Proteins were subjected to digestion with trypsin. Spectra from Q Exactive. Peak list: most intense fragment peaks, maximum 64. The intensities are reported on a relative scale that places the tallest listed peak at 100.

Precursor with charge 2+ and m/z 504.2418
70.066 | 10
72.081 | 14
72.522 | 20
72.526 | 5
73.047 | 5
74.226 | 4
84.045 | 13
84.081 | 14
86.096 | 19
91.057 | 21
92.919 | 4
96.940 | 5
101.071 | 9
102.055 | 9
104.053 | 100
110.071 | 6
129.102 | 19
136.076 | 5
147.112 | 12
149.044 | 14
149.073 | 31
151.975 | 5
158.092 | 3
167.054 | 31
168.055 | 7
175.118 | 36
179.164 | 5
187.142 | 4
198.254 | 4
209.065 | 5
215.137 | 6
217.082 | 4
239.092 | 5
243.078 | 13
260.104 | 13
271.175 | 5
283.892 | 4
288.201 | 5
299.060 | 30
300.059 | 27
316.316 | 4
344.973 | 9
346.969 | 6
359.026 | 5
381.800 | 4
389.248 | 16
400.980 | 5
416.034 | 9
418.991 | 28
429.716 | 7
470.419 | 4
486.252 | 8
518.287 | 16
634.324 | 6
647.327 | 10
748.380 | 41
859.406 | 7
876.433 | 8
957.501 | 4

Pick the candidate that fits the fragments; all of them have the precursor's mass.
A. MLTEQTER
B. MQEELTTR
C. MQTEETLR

C, that is, MQTEETLR.

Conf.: 0.99
Peaks accounted for:
- y_1, 175.118
- y_2, 288.201
- y_3, 389.248
- y_4, 518.287
- y_5, 647.327
- y_6, 748.380
- y_7, 876.433
- b_2, 260.104
- y_1-NH3, 158.092
- y_2-NH3, 271.175
- y_7-NH3, 859.406
- y_7-H2O++, 429.716
- b_2-NH3, 243.078
- TL-CO internal, 187.142
- TL internal, 215.137
- imm. E-H2O, 84.045
- imm. L/I, 86.096
- imm. Q, 101.071
- imm. E, 102.055
- imm. M, 104.053